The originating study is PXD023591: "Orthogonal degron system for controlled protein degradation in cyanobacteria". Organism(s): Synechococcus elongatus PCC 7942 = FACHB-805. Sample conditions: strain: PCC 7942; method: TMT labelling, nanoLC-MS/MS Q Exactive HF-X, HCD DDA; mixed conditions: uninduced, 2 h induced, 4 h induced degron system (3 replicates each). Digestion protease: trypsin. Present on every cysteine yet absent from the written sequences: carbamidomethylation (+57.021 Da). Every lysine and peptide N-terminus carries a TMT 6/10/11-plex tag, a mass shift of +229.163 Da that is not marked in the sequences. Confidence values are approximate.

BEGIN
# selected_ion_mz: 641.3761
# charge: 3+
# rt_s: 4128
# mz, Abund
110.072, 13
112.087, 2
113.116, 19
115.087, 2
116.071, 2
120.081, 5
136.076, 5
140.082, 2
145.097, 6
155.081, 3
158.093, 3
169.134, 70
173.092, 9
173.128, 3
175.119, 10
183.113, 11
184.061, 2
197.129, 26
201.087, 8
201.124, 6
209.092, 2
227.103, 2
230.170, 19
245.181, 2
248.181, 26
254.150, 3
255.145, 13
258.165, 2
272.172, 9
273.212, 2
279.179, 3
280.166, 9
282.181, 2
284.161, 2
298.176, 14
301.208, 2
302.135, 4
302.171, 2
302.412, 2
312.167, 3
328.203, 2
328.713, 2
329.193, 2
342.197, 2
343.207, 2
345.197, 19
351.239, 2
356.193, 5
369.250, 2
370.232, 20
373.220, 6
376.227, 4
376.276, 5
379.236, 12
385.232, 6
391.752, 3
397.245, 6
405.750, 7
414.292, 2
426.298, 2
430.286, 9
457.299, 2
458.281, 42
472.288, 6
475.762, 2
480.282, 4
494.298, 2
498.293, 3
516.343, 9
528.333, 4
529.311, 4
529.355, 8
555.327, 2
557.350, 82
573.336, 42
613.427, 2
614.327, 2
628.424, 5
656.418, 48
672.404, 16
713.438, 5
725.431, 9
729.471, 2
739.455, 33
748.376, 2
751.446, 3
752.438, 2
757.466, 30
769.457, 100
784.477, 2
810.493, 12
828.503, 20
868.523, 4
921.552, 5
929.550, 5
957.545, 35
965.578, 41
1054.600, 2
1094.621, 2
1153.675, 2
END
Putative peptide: DIVVTAEPVPVTVTPR, 99%
Elemental formula: C84[13C]4H149N20[15N]O26 | Explained intensity: 80% | Backbone bonds with an ion: 15 of 15
Fragment assignments:
112.09	imm R-NH3
145.10	internal TA-CO
155.08	internal TA-H2O
158.09	y1-NH3
169.13	internal PV-CO
173.09	internal TA
173.13	internal VT-CO
175.12	y1
183.11	internal VT-H2O
197.13	internal PV
201.09	internal AE
201.12	internal VT
209.09	internal EP-H2O
227.10	internal EP
230.17	intact tag
255.15	y2-NH3
272.17	y2
280.17	internal PVT-H2O
284.16	internal TVT-H2O
298.18	internal PVT
302.14	internal TAE
302.17	internal TVT
345.20	b1
356.19	y3-NH3
373.22	y3
376.23	y7-H2O^2
385.23	y7^2
397.25	internal VPVT
430.29	a2
458.28	b2
472.29	y4
494.30	internal PVPVT
498.29	internal PVTVT
529.36	a3
555.33	y5-H2O
557.35	b3
573.34	y5
628.42	a4
656.42	b4
672.40	y6
729.47	a5
739.46	b5-H2O
751.45	y7-H2O
757.47	b5
769.46	y7
810.49	b6-H2O
828.50	b6
868.52	y8
929.55	a7
957.55	b7
965.58	y9
1054.60	b8
1094.62	y10
1153.68	b9